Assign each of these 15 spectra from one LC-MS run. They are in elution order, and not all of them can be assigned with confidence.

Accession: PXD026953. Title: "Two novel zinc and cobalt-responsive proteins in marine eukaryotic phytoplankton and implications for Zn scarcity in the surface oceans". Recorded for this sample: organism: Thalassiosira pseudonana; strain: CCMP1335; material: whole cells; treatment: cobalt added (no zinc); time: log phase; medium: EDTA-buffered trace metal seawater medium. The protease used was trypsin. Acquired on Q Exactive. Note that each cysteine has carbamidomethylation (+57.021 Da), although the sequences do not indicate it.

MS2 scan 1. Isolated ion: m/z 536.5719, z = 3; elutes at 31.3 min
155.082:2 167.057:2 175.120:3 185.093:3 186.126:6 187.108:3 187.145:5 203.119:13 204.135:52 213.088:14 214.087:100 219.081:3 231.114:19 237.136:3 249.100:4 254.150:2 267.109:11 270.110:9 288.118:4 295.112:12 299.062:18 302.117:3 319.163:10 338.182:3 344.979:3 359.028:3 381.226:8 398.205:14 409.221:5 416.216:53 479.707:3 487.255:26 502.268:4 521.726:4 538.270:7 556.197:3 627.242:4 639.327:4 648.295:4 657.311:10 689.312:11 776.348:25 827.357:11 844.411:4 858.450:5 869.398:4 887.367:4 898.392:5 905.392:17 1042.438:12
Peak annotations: 204.135 [y2]; 319.163 [y3]; 416.216 [y4]; 487.255 [y5]; 689.312 [y7]; 776.348 [y8]; 905.392 [y9]; 1042.438 [y10]; 521.726 [y10(2+)]; 657.311 [y13(2+)]; 295.112 [b2]; 186.126 [y2-H2O]; 187.108 [y2-NH3]; 398.205 [y4-H2O]; 887.367 [y9-H2O]; 648.295 [y13-H2O(2+)]; 231.114 [b2-CH4SO]; 502.268 [b5-CH4SO]; 639.327 [b6-CH4SO]; 185.093 [int PD-CO]; 213.088 [int PD]; 219.081 [int M[+15.9949]A]; 237.136 [int VH]; 249.100 [int HE-H2O]; 267.109 [int HE]; 270.110 [int PDG]; 338.182 [int TVH]; 409.221 [int ATVH]
Top candidate: FM[+15.9949]ATVHESSDAPDGK, probability 99%
Formula: C67H102N18O26S
Calculated monoisotopic mass: 1606.6933 Da
Precursor error: +0.3 ppm
Backbone bonds with an ion: 9 of 14
Order not shown by the fragments: F1-M2, A3-V5, S9-D10, G14-K15

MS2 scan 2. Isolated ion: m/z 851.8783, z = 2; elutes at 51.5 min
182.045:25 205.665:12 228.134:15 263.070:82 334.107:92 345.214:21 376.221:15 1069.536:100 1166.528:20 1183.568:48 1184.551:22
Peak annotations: 345.214 [y3]; 1069.536 [y10]; 1183.568 [y11]; 263.070 [b2]; 334.107 [b3]
Top candidate: DM[+15.9949]AWNPNENVGNPTK, probability 90%
Formula: C71H107N21O26S
Calculated monoisotopic mass: 1701.7417 Da
Precursor error: +0.2 ppm
Backbone bonds with an ion: 5 of 14
Order not shown by the fragments: D1-M2, P6-N12, P13-K15

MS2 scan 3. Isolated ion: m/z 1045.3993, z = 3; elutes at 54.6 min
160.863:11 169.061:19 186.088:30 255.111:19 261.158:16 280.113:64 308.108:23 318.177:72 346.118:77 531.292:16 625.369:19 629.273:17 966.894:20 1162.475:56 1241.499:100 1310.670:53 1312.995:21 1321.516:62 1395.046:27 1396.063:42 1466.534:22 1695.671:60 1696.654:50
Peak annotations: 261.158 [y3]; 318.177 [y4]; 531.292 [y6]; 1695.671 [y17]; 1162.475 [y23(2+)]; 1241.499 [y25(2+)]; 1321.516 [y26(2+)]; 1395.046 [y27(2+)]; 186.088 [b2]; 346.118 [b3]; 1312.995 [y26-NH3(2+)]; 1466.534 [y28-NH3(2+)]; 169.061 [b2-NH3]; 280.113 [int CF-CO]; 308.108 [int CF]
Top candidate: GQCFCGTGGYDVHGPTAGCDCCGENVGGGK, probability 90%
Formula: C123H184N40O47S5
Calculated monoisotopic mass: 3133.1841 Da
Precursor error: -2.6 ppm
Backbone bonds with an ion: 9 of 29
Order not shown by the fragments: G1-Q2, G6-T7, G8-H13, G14-E24, N25-V26, G28-K30

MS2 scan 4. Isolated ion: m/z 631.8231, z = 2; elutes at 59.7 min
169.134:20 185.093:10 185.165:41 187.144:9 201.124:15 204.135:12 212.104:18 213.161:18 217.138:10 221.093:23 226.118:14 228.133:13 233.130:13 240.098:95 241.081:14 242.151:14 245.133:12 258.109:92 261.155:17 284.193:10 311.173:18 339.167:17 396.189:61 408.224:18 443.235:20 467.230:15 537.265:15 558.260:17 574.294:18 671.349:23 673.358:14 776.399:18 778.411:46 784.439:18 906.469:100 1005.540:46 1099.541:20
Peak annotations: 261.155 [y2]; 408.224 [y3]; 537.265 [y4]; 778.411 [y6]; 906.469 [y8]; 1005.540 [y9]; 258.109 [b2]; 240.098 [b2-H2O]; 241.081 [b2-NH3]; 339.167 [b3-H2O]; 396.189 [b4-H2O]; 467.230 [b5-H2O]; 228.133 [int QV]; 242.151 [int LQ]
Top candidate: EQVGALQEFNK, probability 99%
Formula: C55H87N15O19
Calculated monoisotopic mass: 1261.6303 Da
Precursor error: +1.1 ppm
Backbone bonds with an ion: 6 of 10
Order not shown by the fragments: E1-Q2, G4-A5, L6-Q7, N10-K11

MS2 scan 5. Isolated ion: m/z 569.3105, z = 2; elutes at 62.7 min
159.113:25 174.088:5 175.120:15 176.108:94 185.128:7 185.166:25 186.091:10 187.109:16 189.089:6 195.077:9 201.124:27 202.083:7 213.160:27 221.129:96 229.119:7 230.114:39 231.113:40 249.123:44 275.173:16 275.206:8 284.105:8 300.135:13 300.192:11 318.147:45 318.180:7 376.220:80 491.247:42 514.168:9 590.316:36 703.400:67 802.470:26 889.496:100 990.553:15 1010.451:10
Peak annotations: 275.173 [y3]; 376.220 [y4]; 491.247 [y5]; 590.316 [y6]; 703.400 [y7]; 802.470 [y8]; 889.496 [y9]; 990.553 [y10]; 249.123 [b2]; 201.124 [y2-NH3]; 231.113 [b2-H2O]; 318.147 [b3-H2O]; 221.129 [a2]; 159.113 [int SV-CO]; 185.166 [int VL-CO]; 187.109 [int SV]; 189.089 [int TS]; 213.160 [int VL]; 230.114 [int TGA]; 300.192 [int SVL]
Top candidate: FTSVLVDTGAK, probability 99%
Formula: C51H84N12O17
Calculated monoisotopic mass: 1136.6077 Da
Precursor error: -1.1 ppm
Backbone bonds with an ion: 8 of 10
Order not shown by the fragments: G9-K11

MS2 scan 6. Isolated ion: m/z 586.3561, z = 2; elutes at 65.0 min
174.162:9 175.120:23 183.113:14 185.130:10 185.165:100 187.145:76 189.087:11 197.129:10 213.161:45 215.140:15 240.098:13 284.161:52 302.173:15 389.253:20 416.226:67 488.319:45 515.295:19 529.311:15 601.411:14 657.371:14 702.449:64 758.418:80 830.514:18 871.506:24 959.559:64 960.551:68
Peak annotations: 175.120 [y1]; 389.253 [y3]; 488.319 [y4]; 601.411 [y5]; 702.449 [y6]; 830.514 [y7]; 959.559 [y8]; 213.161 [b2]; 185.165 [a2]; 187.145 [int TI-CO]; 197.129 [int TI-H2O]; 215.140 [int TI]
Top candidate: LVEQTIVLTR, probability 99%
Formula: C52H94N14O16
Calculated monoisotopic mass: 1170.6972 Da
Precursor error: +0.4 ppm
Backbone bonds with an ion: 7 of 9
Order not shown by the fragments: L1-V2, L8-T9

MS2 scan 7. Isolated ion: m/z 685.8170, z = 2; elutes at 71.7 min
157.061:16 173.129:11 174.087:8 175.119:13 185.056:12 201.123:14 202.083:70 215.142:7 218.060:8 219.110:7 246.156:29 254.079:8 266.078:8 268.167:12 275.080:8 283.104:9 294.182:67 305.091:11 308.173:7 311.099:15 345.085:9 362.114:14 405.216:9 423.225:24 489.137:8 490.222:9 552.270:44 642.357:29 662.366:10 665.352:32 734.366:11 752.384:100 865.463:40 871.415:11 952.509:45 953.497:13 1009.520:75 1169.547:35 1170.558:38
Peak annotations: 294.182 [y2]; 423.225 [y3]; 552.270 [y4]; 665.352 [y5]; 752.384 [y6]; 865.463 [y7]; 952.509 [y8]; 1009.520 [y9]; 1169.547 [y10]; 202.083 [b2]; 362.114 [b3]; 405.216 [y3-H2O]; 734.366 [y6-H2O]; 185.056 [b2-NH3]; 345.085 [b3-NH3]; 489.137 [b5-NH3]; 174.087 [a2]; 173.129 [int SL-CO]; 201.123 [int SL]; 218.060 [int CG]; 275.080 [int NC]; 305.091 [int CGS]; 1170.558 [y10 13C]
Top candidate: SNCGSLSIEEFK, probability 99%
Formula: C57H91N15O22S
Calculated monoisotopic mass: 1369.6184 Da
Precursor error: +0.8 ppm
Backbone bonds with an ion: 9 of 11
Order not shown by the fragments: S1-N2, F11-K12

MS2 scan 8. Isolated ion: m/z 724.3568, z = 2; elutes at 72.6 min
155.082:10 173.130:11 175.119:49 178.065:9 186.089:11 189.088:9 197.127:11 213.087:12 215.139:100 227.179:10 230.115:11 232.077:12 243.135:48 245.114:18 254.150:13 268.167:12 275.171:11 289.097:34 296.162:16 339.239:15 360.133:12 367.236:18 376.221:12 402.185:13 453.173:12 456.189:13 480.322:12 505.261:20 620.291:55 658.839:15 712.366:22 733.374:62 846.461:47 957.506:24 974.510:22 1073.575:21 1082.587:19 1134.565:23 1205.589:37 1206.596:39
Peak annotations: 275.171 [y2]; 376.221 [y3]; 505.261 [y4]; 620.291 [y5]; 733.374 [y6]; 846.461 [y7]; 974.510 [y8]; 1205.589 [y10]; 243.135 [b2]; 296.162 [b3-H2O]; 456.189 [b4-H2O]; 215.139 [a2]; 230.115 [int TQ]; 232.077 [int AC]; 289.097 [int CQ]; 360.133 [int ACQ]; 402.185 [int CQI]; 1206.596 [y10 13C]
Top candidate: ELACQILDETQK, probability 99%
Formula: C60H102N16O23S
Calculated monoisotopic mass: 1446.7024 Da
Precursor error: -2.3 ppm
Backbone bonds with an ion: 8 of 11
Order not shown by the fragments: E1-L2, A3-C4, Q11-K12

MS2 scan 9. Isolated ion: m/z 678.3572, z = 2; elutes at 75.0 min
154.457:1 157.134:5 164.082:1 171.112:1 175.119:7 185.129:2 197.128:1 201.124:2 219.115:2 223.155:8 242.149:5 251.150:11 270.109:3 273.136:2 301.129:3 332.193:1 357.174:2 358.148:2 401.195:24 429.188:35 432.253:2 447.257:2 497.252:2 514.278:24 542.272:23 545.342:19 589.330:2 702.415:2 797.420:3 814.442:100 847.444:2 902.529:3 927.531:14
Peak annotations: 175.119 [y1]; 432.253 [y4]; 545.342 [y5]; 814.442 [y8]; 927.531 [y9]; 429.188 [b4]; 542.272 [b5]; 797.420 [y8-NH3]; 401.195 [a4]; 514.278 [a5]; 171.112 [int LG]; 201.124 [int IS]; 223.155 [int HL-CO]; 251.150 [int HL]; 270.109 [int PGD]; 273.136 [int YH-CO]; 301.129 [int YH]
Top candidate: AGYHLPGDISLGR, probability 90%
Formula: C60H94N18O18
Calculated monoisotopic mass: 1354.6993 Da
Precursor error: +0.4 ppm
Backbone bonds with an ion: 5 of 12
Order not shown by the fragments: A1-H4, P6-D8, S10-G12

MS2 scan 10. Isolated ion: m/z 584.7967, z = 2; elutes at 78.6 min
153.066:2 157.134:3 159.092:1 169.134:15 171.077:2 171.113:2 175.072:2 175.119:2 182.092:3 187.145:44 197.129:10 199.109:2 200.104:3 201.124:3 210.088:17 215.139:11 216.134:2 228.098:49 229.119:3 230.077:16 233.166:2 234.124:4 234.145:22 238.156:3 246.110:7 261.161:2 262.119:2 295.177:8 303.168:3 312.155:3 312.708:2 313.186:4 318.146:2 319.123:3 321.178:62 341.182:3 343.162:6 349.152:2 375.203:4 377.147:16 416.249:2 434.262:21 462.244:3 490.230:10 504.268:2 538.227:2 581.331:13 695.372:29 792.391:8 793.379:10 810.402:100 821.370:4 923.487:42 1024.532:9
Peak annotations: 234.145 [y2]; 321.178 [y3]; 434.262 [y4]; 581.331 [y5]; 695.372 [y6]; 810.402 [y7]; 923.487 [y8]; 462.244 [y8(2+)]; 1024.532 [y9]; 246.110 [b3]; 216.134 [y2-H2O]; 303.168 [y3-H2O]; 416.249 [y4-H2O]; 792.391 [y7-H2O]; 793.379 [y7-NH3]; 228.098 [b3-H2O]; 341.182 [b4-H2O]; 175.072 [int SS]; 187.145 [int TL-CO]; 197.129 [int TL-H2O]; 201.124 [int LS]; 215.139 [int TL]; 229.119 [int LD]; 230.077 [int DN]; 233.166 [int FL-CO]; 234.124 [int NF-CO]; 261.161 [int FL]; 262.119 [int NF]; 343.162 [int LDN]; 375.203 [int NFL]; 377.147 [int DNF]; 490.230 [int LDNF]
Top candidate: GSTLDNFLSSK, probability 99%
Formula: C50H81N13O19
Calculated monoisotopic mass: 1167.5772 Da
Precursor error: +1.4 ppm
Backbone bonds with an ion: 8 of 10
Order not shown by the fragments: G1-S2, S10-K11

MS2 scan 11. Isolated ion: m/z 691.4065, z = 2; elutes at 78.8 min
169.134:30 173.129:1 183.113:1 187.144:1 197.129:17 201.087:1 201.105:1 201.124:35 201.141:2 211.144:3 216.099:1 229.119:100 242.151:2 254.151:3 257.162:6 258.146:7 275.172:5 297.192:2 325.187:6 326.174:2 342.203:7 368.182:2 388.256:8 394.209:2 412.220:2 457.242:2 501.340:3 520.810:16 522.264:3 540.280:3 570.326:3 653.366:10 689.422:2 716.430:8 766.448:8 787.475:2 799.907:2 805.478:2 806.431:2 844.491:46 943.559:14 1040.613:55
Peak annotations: 275.172 [y2]; 388.256 [y3]; 501.340 [y4]; 716.430 [y6]; 787.475 [y7]; 844.491 [y8]; 943.559 [y9]; 1040.613 [y10]; 520.810 [y10(2+)]; 229.119 [b2]; 342.203 [b3]; 257.162 [y2-H2O]; 258.146 [y2-NH3]; 201.124 [a2]; 169.134 [int PV-CO]; 197.129 [int PV]; 211.144 [int IP]; 216.099 [int SQ]; 242.151 [int QL]; 254.151 [int PVG]; 325.187 [int PVGA]; 412.220 [int PVGAS]; 540.280 [int PVGASQ]
Top candidate: VEIPVGASQLIQK, probability 99%
Formula: C62H108N16O19
Calculated monoisotopic mass: 1380.7977 Da
Precursor error: +0.6 ppm
Backbone bonds with an ion: 9 of 12
Order not shown by the fragments: V1-E2, S8-Q9, Q12-K13

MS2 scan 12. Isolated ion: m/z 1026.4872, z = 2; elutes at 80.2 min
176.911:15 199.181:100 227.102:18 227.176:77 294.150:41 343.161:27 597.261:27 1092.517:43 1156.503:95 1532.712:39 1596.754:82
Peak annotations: 294.150 [y2]; 597.261 [y5]; 1156.503 [y10]; 1596.754 [y14]; 227.176 [b2]; 1092.517 [y10-CH4SO]; 199.181 [a2]; 227.102 [int PE]; 343.161 [int LND]
Top candidate: LLNDPETISTLEESTDM[+15.9949]K, probability 90%
Formula: C85H142N20O36S
Calculated monoisotopic mass: 2050.9616 Da
Precursor error: -0.9 ppm
Backbone bonds with an ion: 5 of 17
Order not shown by the fragments: N3-D4, P5-I8, S9-E13, S14-D16, M17-K18

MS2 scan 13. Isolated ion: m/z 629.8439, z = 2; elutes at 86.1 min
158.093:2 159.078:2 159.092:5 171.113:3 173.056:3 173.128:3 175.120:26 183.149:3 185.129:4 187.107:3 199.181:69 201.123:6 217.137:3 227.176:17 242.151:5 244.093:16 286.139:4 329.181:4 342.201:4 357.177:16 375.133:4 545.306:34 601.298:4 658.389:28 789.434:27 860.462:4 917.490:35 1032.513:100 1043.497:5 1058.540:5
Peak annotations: 175.120 [y1]; 545.306 [y5]; 658.389 [y6]; 789.434 [y7]; 860.462 [y8]; 917.490 [y9]; 1032.513 [y10]; 227.176 [b2]; 342.201 [b3]; 601.298 [b6]; 158.093 [y1-NH3]; 199.181 [a2]; 171.113 [int LG]; 173.056 [int DG]; 185.129 [int AI]; 242.151 [int LGA]; 244.093 [int DGA]; 286.139 [int IDG]; 357.177 [int IDGA]; 375.133 [int DGAM]
Top candidate: IIDGAMLGAIER, probability 99%
Formula: C54H95N15O17S
Calculated monoisotopic mass: 1257.6751 Da
Precursor error: -1.5 ppm
Backbone bonds with an ion: 7 of 11
Order not shown by the fragments: G8-E11

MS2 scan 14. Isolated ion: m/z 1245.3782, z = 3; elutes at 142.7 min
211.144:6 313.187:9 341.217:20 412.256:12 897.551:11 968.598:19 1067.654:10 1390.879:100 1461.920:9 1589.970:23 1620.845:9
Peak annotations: 897.551 [y9]; 968.598 [y10]; 1067.654 [y11]; 1390.879 [y14]; 1461.920 [y15]; 1589.970 [y17]; 341.217 [b4]; 412.256 [b5]; 211.144 [int PL]; 313.187 [int ALGA]
Top candidate: AVVAAPSTPVEKDPNAGTVGVALGAAPLLVAPLVALSAAR, probability 60%

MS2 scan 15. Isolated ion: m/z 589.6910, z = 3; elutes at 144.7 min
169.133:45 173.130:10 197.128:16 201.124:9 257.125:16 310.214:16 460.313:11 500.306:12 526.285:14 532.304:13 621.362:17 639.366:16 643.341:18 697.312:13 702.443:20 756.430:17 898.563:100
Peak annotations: 460.313 [y4]; 702.443 [y6]; 898.563 [y8]; 643.341 [b6]; 756.430 [b7]; 169.133 [int PV-CO]; 173.130 [int SI-CO]; 197.128 [int PV]; 201.124 [int SI]; 257.125 [int QQ]; 310.214 [int IPV]; 526.285 [int PVLES]
Top candidate: VSSIQQLIPVLESIIK, probability 90%
Formula: C81H143N19O24
Calculated monoisotopic mass: 1766.0553 Da
Precursor error: -2.4 ppm
Backbone bonds with an ion: 5 of 15
Order not shown by the fragments: V1-Q6, P9-V10, L11-E12, S13-K16